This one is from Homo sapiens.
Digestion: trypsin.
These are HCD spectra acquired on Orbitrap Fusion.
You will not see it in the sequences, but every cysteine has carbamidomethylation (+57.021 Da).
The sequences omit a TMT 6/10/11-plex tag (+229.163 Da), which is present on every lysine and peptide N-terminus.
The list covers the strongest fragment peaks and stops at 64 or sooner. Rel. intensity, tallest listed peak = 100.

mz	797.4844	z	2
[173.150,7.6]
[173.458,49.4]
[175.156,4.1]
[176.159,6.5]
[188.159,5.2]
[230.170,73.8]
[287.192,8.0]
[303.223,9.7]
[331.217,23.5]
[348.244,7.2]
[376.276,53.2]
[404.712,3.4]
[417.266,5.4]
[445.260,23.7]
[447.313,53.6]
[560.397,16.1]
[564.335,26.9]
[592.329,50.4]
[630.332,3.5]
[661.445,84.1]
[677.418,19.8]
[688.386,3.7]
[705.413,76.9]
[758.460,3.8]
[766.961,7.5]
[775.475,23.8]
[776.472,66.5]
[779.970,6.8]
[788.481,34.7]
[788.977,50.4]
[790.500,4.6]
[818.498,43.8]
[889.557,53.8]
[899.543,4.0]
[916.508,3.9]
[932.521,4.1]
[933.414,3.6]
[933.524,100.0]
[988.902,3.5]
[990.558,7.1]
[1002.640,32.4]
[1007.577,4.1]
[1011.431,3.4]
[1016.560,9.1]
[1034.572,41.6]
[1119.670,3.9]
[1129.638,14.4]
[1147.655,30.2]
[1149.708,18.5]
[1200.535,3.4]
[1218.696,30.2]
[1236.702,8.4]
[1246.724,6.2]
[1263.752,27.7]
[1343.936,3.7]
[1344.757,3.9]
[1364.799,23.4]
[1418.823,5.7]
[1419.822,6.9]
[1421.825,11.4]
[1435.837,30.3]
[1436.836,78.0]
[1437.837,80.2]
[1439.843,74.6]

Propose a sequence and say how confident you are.
TNFLIDTIAK [0.99]

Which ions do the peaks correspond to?
230.170: cleaved tag
303.223: a1
331.217: b1
376.276: y1
417.266: a2
445.260: b2
447.313: y2
560.397: y3
564.335: a3
592.329: b3
661.445: y4
677.418: a4
688.386: b4-NH3
705.413: b4
758.460: y5-H2O
776.472: y5
788.481: precursor-H2O²⁺
788.977: precursor-NH3²⁺
790.500: a5
818.498: b5
889.557: y6
933.524: b6
1002.640: y7
1016.560: b7-H2O
1034.572: b7
1129.638: b8-H2O
1147.655: b8
1149.708: y8
1218.696: b9
1246.724: y9-NH3
1263.752: y9